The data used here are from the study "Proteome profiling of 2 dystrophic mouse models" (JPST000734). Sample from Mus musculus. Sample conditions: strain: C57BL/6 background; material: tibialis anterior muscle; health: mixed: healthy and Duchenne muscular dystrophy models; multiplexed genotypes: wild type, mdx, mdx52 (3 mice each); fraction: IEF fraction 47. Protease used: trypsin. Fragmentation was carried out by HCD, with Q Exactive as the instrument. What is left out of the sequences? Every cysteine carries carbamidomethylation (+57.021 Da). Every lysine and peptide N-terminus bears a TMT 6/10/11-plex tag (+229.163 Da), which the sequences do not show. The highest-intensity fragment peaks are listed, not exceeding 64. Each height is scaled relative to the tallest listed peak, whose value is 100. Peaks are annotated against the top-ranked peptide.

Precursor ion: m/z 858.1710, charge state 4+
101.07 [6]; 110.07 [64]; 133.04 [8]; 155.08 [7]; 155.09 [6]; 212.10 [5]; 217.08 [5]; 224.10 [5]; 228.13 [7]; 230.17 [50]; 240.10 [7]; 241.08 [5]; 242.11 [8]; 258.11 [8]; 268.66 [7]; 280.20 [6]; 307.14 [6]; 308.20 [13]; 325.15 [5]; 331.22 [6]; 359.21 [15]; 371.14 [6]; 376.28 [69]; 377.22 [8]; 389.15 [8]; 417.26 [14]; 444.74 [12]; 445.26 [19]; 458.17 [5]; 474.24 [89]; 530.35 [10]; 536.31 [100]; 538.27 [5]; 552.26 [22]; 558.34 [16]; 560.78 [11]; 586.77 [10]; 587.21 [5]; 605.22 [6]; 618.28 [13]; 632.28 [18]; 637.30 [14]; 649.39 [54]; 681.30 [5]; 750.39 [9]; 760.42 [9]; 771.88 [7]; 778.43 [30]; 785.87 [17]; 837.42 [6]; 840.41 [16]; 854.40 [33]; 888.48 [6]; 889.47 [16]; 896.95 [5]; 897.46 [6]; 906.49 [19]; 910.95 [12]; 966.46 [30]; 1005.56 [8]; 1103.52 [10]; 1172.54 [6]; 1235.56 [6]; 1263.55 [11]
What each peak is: 101.07 -> imm. Q, 110.07 -> imm. H, 133.04 -> imm. C(cam), 217.08 -> internal SE, 228.13 -> internal VQ, 230.17 -> tag ion, 240.10 -> internal QE-H2O, 258.11 -> internal QE, 268.66 -> y2²⁺, 308.20 -> internal PPL, 331.22 -> a1, 359.21 -> b1, 376.28 -> y1, 389.15 -> internal P[+15.9949]GSM, 444.74 -> y5-H2O²⁺, 445.26 -> internal PPLH, 474.24 -> b2, 536.31 -> y2, 552.26 -> b7²⁺, 558.34 -> internal PPLHI, 605.22 -> internal P[+15.9949]GSMSE, 632.28 -> b8²⁺, 637.30 -> b3, 649.39 -> y3, 750.39 -> b4, 760.42 -> y4-H2O, 778.43 -> y4, 785.87 -> b11²⁺, 837.42 -> b5, 854.40 -> b12²⁺, 888.48 -> y5-H2O, 889.47 -> y5-NH3, 906.49 -> y5, 910.95 -> b13²⁺, 966.46 -> b6, 1005.56 -> y6, 1103.52 -> b7, 1235.56 -> a8, 1263.55 -> b8
Leading candidate: EN[+0.9840]YLSEHCPPLHIP[+15.9949]GSMSEVQELCK
Estimated confidence: 0.70
Not ruled out: EN[+0.9840]YLSEHCPPLHIPGSM[+15.9949]SEVQELCK [0.30]
The peaks do not settle the modification site.
From protein: Troponin I, fast skeletal muscle (Tnni2, P13412) | Protein positions: 42-66 | Species: Mus musculus | Neutral mass: 3428.655 Da